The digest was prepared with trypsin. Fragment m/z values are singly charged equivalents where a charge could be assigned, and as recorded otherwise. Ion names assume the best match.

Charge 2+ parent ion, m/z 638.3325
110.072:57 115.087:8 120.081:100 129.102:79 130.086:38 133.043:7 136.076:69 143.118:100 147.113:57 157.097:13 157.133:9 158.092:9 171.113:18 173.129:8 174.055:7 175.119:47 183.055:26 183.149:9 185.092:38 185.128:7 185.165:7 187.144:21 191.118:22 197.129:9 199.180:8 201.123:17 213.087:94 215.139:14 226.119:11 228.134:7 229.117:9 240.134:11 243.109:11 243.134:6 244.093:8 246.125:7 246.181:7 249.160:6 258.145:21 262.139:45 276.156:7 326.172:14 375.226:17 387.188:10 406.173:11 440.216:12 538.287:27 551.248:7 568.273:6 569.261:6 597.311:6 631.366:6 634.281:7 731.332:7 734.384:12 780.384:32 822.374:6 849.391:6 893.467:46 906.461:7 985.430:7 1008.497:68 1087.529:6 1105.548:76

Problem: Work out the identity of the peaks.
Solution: [(147.113, "y1 +K"), (262.139, "y2 +D"), (375.226, "y3 +L"), (538.287, "y4 +Y"), (780.384, "y6 +NQ"), (893.467, "y7 +L"), (1008.497, "y8 +D"), (1105.548, "y9 +P"), (171.113, "b2 +GL"), (129.102, "y1-H2O"), (130.086, "y1-NH3"), (1087.529, "y9-H2O"), (143.118, "a2"), (185.092, "internal-PD-CO"), (201.123, "internal-DL-CO"), (213.087, "internal-PD"), (228.134, "internal-LN"), (229.117, "internal-DL"), (243.109, "internal-NQ"), (326.172, "internal-LPD"), (406.173, "internal-NQY"), (440.216, "internal-PDLN"), (568.273, "internal-PDLNQ"), (731.332, "internal-PDLNQY"), (136.076, "Imm-Y")]

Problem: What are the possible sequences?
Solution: GLPDLNQYLDK
Match probability: 0.99

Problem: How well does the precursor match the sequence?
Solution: The m/z should be 638.3326 in theory, so the error is -0.2 ppm.

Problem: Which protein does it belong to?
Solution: Translation elongation factor 2 (LOC118265757, A0A9R0CZA2, Spodoptera frugiperda), residues 833 to 843 (shared; other genes: 3).

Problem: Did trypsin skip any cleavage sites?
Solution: Missed cleavages: none.